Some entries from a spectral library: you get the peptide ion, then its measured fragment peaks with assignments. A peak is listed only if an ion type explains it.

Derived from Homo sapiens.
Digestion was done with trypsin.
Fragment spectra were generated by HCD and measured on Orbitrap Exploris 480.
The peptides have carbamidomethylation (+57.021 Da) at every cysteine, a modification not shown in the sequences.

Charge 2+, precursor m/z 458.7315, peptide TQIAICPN
[101.071,10] (immonium Q)
[133.043,23] (immonium C(cam))
[133.061,11] (y1)
[212.103,6] (b2-H2O)
[213.089,14] (b2-NH3)
[230.114,100] (b2)
[298.213,3] (int(IAI))
[343.199,13] (b3)
[345.160,4] (int(AIC))
[372.138,4] (y3-H2O)
[373.117,4] (y3-NH3)
[390.145,20] (y3)
[396.226,5] (b4-H2O)
[397.212,3] (b4-NH3)
[414.238,24] (b4)
[527.323,8] (b5)
[574.271,4] (y5)
Estimated probability: 90%

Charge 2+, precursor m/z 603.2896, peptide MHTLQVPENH
[156.077,42] (y1)
[241.113,17] (a2)
[269.107,100] (b2)
[270.118,23] (y2)
[341.144,11] (int(PEN))
[352.145,8] (b3-H2O)
[370.154,21] (b3)
[479.188,8] (y4-NH3)
[496.216,75] (y4)
[528.768,11] (y9-H2O++)
[537.772,11] (y9++)
[611.296,11] (b5)
[692.359,10] (b6-H2O)
[706.323,9] (y6-NH3)
[710.367,17] (b6)
[836.421,15] (y7)
[919.470,9] (y8-H2O)
[920.452,9] (y8-NH3)
[937.475,31] (y8)
Estimated probability: 99%

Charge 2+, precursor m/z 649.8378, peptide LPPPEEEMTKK
[147.113,11] (y1)
[183.149,45] (a2)
[211.145,28] (b2)
[275.208,2] (y2)
[308.196,2] (b3)
[453.199,3] (int(PPEE))
[496.243,9] (y8++)
[535.762,3] (y9-H2O++)
[544.769,43] (y9++)
[584.294,2] (y10-H2O++)
[593.296,48] (y10++)
[713.278,4] (int(PPEEEM))
[765.380,3] (y6)
[894.420,3] (y7)
[991.478,28] (y8)
[1070.520,6] (y9-H2O)
[1088.531,100] (y9)
[1185.581,3] (y10)
Estimated probability: 99%